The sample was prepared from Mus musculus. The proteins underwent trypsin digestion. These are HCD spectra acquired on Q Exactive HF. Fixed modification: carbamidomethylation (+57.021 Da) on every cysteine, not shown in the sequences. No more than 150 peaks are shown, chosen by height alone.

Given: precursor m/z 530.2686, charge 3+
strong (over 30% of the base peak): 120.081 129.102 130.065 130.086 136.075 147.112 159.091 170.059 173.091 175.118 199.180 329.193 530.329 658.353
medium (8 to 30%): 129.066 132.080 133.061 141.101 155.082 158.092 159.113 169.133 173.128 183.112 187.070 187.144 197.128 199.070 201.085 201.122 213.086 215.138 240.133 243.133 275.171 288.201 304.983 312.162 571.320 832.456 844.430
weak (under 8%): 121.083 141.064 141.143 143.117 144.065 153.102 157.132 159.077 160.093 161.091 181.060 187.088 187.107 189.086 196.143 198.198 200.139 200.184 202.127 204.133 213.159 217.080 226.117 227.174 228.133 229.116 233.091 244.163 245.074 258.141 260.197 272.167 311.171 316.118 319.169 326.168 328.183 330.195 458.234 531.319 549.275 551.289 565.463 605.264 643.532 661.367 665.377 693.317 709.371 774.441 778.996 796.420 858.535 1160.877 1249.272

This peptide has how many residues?
It contains 14 residues.

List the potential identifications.
#1 INTESSLWSLEPGR - 0.99

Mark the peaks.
{"158.092": "y1-NH3", "159.091": "immonium W", "160.093": "immonium W isotope", "175.118": "y1", "200.139": "a2", "228.133": "b2", "311.171": "b3-H2O", "312.162": "y3-NH3", "329.193": "y3", "330.195": "y3 isotope", "458.234": "y4", "571.320": "y5", "658.353": "y6", "844.430": "y7"}

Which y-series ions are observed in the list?
y1, y3, y4, y5, y6 and y7.